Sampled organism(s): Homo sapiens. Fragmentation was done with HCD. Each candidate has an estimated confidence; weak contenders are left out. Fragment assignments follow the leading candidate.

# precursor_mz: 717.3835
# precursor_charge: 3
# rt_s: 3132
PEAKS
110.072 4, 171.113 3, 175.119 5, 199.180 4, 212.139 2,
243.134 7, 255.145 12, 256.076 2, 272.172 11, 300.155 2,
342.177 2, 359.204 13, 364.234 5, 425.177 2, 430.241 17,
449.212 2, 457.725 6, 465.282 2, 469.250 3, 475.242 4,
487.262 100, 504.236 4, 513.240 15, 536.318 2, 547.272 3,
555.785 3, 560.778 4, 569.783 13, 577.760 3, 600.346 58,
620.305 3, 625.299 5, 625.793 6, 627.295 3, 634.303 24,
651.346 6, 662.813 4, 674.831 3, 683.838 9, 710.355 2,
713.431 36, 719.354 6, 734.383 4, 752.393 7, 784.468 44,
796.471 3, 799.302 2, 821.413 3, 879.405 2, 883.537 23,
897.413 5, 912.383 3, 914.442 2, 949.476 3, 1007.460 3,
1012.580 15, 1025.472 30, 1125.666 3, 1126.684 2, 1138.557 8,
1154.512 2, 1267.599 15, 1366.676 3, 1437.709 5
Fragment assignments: 175.119 (y1 +R); 272.172 (y2 +P); 359.204 (y3 +S); 487.262 (y4 +Q); 171.113 (b1 +[+42.0106]-K); 255.145 (y2-NH3); 342.177 (y3-NH3); 469.250 (y4-H2O)
Likeliest peptide: [+42.0106]-KGDSVALAVQNQLSIPQSPR
Assignment confidence: very weak
Other contenders: EEIYQLNSDKIIESNKVK, very weak
Measured neutral mass: 2149.129 Da